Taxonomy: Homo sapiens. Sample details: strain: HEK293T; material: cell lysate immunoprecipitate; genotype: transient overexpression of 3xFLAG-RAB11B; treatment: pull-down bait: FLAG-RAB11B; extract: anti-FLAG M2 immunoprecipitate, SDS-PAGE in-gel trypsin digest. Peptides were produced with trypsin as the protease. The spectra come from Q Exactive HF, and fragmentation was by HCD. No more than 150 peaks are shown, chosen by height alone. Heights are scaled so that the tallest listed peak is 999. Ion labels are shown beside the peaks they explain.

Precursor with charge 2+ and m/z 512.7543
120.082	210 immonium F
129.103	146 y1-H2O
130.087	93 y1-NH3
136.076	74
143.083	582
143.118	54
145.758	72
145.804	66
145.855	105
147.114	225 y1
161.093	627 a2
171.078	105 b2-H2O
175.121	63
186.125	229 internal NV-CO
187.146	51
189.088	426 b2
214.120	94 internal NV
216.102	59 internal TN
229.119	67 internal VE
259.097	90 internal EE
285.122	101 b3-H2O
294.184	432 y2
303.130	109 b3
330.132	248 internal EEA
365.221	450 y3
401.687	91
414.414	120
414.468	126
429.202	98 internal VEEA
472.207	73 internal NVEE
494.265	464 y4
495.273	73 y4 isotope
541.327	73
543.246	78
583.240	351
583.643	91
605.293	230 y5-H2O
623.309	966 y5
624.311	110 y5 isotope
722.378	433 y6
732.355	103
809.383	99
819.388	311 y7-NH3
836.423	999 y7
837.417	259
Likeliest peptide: STNVEEAFK - high
PTMs: none; Calculated monoisotopic mass: 1023.4873 Da; Precursor mass error: +6.6 ppm; Intensity explained: 75%; Backbone bonds with an ion: 7 of 8; Source protein: Ras-related protein Rab-11B (RAB11B, Q15907); Protein positions: 158-166; Measured neutral mass: 1023.494 Da; Cleavage: one end was not made by the enzyme; Order not fixed by the main ion series: S1-T2